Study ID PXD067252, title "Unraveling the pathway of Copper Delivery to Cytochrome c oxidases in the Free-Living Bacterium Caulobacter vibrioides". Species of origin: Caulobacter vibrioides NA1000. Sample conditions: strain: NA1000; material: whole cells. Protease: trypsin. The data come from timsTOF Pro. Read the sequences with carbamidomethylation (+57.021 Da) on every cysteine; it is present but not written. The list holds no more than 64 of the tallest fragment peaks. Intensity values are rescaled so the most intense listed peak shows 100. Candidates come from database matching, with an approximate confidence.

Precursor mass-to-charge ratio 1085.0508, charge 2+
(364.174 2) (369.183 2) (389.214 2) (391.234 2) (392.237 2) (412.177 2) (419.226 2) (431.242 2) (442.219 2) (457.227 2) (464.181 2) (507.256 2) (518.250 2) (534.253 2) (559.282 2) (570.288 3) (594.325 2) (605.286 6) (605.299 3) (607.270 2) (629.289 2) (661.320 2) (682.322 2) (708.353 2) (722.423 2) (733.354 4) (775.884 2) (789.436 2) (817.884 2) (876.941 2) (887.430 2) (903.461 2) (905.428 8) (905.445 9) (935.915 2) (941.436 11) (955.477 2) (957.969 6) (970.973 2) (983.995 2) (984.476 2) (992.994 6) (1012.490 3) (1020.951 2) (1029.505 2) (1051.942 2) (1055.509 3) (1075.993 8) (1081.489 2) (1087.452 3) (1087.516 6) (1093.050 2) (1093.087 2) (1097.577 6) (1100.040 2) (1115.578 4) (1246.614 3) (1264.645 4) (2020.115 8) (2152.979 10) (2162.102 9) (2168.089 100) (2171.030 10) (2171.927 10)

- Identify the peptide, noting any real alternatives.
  {"LAAYN(deam)AQTAPLLPYYEGQGK": "98%"}

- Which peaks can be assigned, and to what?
  389.214 = y4 | 518.250 = y5 +E | 941.436 = y8 +PYY | 1264.645 = y11 +PLL | 992.994 = y18²⁺ | 419.226 = b4 | 534.253 = b5 +N(deam) | 605.299 = b6 +A | 733.354 = b7 +Q | 905.428 = b9 +TA | 1115.578 = b11 +PL | 983.995 = y18-H2O²⁺ | 887.430 = b9-H2O | 984.476 = b10-H2O | 1097.577 = b11-H2O | 391.234 = a4

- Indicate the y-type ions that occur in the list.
  y4, y5, y8, y11 and y18.

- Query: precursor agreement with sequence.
  Compared with the calculated m/z (1085.0468), the error amounts to +3.7 ppm.

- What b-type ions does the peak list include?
  b4, b5, b6, b7, b9 and b11.